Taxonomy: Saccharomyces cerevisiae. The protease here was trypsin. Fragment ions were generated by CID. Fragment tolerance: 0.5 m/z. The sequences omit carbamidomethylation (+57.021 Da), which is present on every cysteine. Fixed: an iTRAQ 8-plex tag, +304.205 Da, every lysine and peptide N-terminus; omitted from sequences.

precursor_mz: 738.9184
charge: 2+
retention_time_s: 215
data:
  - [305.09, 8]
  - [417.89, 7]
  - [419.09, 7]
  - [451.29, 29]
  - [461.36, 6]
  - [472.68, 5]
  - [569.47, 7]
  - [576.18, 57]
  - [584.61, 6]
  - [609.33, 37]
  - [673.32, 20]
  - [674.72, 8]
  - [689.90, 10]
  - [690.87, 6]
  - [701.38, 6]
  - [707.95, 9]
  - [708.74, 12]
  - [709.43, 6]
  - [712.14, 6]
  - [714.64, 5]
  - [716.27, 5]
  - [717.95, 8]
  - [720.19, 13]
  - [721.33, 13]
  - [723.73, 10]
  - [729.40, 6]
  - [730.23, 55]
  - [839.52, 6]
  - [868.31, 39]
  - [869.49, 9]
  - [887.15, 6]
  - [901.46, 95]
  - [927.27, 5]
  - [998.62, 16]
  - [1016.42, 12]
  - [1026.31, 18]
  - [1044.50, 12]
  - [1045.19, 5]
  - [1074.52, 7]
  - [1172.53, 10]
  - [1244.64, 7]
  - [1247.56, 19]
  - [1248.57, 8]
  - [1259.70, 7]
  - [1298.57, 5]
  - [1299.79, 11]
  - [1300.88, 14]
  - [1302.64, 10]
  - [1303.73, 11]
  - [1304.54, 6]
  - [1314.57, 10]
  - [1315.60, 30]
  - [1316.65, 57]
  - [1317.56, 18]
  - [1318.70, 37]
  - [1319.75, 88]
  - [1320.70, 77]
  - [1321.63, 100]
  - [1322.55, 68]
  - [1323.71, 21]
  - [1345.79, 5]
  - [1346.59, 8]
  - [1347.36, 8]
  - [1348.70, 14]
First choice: RDYESAK (confidence 70%)
Observed mass: 1475.822 Da
Fragment ions: 451.29 y1, 461.36 b1, 576.18 b2, 609.33 y3, 730.23 precursor-H2O 2+, 868.31 b4, 869.49 b4 13C, 901.46 y5, 1016.42 y6, 1026.31 b6